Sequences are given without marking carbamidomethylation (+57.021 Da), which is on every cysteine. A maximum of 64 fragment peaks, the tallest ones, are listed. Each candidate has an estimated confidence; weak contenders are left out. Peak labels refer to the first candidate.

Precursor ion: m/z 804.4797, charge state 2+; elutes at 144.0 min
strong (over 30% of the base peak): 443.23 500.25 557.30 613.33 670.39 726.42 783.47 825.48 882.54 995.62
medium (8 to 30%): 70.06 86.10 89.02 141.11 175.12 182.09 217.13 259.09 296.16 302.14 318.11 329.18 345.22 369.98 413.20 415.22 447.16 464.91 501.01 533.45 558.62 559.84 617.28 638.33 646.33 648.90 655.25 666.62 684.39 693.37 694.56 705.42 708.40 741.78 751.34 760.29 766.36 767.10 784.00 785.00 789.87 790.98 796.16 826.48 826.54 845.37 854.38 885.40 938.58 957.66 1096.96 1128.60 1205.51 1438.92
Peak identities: 345.22 (y(3)), 557.30 (y(5)), 670.39 (y(6)), 783.47 (y(7)), 882.54 (y(8)), 995.62 (y(9)), 705.42 (y(13) 2+), 296.16 (b(3)), 443.23 (b(4)), 500.25 (b(5)), 613.33 (b(6)), 726.42 (b(7)), 825.48 (b(8)), 938.58 (b(9)), 708.40 (b(7)-H2O), 70.06 (imm. P), 86.10 (imm. L/I)
Rank 1: (+27.99)-IGPFGLLVIIPDAVR, 0.90
Elemental formula: C77H126N18O19
Calculated mass: 1606.9447 Da
Error: +0.1 ppm
Explained intensity: 55%
Bonds covered: 10 of 14
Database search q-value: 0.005
Protein match: NADH dehydrogenase (nuoH, I3R387)
Location: 66-80
Organism: Haloferax mediterranei
Neutral mass: 1606.945 Da
Residues the ladder does not order: I1-G2, P11-D12, A13-R15

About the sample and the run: Sample species: Haloferax mediterranei ATCC 33500. Conditions of this sample: strain: R-4 (ATCC 33500); material: membrane fraction (detergent micelles); genotype: wild type; treatment: anaerobic with 50 mM nitrate (denitrifying); time: 6 days anaerobic incubation; medium: 20% salt water with 0.5% yeast extract; extract: Triton X-100 solubilised membrane proteins; method: reversed-phase peptide LC, positive ESI QTOF, Auto MS/MS. Protease: trypsin. Fragmentation: CID.